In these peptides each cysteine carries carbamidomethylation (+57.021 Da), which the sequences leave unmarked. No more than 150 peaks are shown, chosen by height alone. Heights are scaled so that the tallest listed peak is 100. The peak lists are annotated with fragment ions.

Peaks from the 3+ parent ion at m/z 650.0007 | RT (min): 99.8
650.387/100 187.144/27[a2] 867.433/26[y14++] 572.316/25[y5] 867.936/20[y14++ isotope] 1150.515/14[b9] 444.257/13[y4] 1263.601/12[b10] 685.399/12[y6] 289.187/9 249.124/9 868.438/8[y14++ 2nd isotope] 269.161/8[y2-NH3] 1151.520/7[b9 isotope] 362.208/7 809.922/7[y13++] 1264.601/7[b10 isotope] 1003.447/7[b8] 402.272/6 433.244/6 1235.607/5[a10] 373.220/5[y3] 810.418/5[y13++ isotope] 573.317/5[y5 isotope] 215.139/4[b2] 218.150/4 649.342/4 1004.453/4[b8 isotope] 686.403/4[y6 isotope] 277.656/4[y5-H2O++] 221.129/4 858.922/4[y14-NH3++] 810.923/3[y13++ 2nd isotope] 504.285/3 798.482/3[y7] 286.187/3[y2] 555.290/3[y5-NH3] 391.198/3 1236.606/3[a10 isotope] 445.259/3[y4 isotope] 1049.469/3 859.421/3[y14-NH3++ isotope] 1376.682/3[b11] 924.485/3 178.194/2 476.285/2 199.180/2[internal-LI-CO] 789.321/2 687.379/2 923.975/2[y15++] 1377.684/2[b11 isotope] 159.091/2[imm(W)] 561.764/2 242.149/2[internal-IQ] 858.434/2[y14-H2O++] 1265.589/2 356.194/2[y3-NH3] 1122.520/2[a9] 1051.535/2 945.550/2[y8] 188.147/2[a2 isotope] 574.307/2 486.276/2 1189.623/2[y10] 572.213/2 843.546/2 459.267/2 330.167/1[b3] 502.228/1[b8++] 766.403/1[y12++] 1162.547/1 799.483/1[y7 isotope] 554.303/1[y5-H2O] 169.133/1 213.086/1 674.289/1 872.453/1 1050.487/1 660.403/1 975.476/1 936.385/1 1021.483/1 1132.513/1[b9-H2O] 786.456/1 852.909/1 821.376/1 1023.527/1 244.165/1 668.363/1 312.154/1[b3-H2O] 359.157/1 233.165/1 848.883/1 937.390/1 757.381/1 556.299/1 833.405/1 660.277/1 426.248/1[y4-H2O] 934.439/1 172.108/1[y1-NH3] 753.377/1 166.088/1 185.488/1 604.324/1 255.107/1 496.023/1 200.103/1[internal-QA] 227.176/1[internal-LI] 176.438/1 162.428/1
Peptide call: TLDSWRDEFLIQASPR[Methyl]
Certainty: high
Modified residues: methylation on R16
Theoretical neutral mass: 1946.9850 Da
Precursor mass error: -2.4 ppm
Explained intensity: 57%
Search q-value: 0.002
Measured neutral mass: 1946.980 Da

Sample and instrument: Sample from Homo sapiens. Conditions of this sample: material: retinal pigment epithelium, organelle-enriched fraction; clinical group: early AMD (Minnesota Grading System stage 2). The proteins had been digested by trypsin. The mass spectrometer was Orbitrap Fusion Lumos.